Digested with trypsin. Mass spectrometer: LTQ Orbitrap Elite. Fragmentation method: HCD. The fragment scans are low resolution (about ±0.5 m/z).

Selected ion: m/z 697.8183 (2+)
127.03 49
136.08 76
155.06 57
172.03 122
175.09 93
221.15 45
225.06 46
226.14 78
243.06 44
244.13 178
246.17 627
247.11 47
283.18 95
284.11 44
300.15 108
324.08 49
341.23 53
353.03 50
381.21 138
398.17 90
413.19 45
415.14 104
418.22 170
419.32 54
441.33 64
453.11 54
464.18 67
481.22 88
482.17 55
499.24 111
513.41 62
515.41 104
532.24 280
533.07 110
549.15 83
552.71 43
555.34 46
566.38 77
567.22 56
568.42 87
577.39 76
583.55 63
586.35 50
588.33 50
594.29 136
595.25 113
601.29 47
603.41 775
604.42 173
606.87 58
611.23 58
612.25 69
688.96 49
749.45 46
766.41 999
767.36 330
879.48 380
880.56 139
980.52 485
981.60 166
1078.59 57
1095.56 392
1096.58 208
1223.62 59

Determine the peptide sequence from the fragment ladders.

The precursor is at m/z 697.8183, its charge is 2+, and its neutral mass is 1393.622 Da.

y ladder (C-terminus first), start = water + proton (19.018):
y1 175.09: +156.07 = R
y2 246.17: +71.08 = A
y4 418.22: +172.05 = a gap that fits A + T, or D + G (order open)
y5 532.24: +114.02 = N
y6 603.41: +71.17 = A
y7 766.41: +163.00 = Y
y8 879.48: +113.07 = L/I
y9 980.52: +101.04 = T
y10 1095.56: +115.04 = D
y11 1223.62: +128.06 = K/Q
What remains between the final y ion and the whole peptide (MH+)? 171.01 = a gap that fits G + N (order open)

b-ion ladder, read starting at the N-terminus, from a single proton (1.007):
b2 172.03: +171.02 = a gap that fits G + N (order open)
b3 300.15: +128.12 = K/Q
b4 415.14: +114.99 = D

From these steps alone: <gap 171.02>(K/Q)DTLYAN<gap 172.05>AR. I and L are not distinguished.

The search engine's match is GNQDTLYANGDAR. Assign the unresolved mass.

Gap 171.02 -> GN (171.064)
Gap 172.05 -> GD (172.048)
The peptide's calculated mass is 1393.622 Da.

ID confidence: 99%
Interpreted peaks:
  766.41 y7
  603.41 y6
  246.17 y2
  980.52 y9
  1095.56 y10
  879.48 y8
  767.36 y7 iso1
  532.24 y5
  1096.58 y10 iso1
  604.42 y6 iso1
  418.22 y4
  981.60 y9 iso1
  880.56 y8 iso1
  172.03 b2
  499.24 b5-NH3
  533.07 y5 iso1
  300.15 b3
  415.14 b4
  283.18 b3-NH3
  175.09 y1
  398.17 b4-NH3
  136.08 immonium Y
  612.25 b6-NH3
  1223.62 y11
  611.23 b6-H2O
  1078.59 y10-NH3
  155.06 b2-NH3
  419.32 y4 iso1
  586.35 y6-NH3
  688.96 p-H2O++
  601.29 a6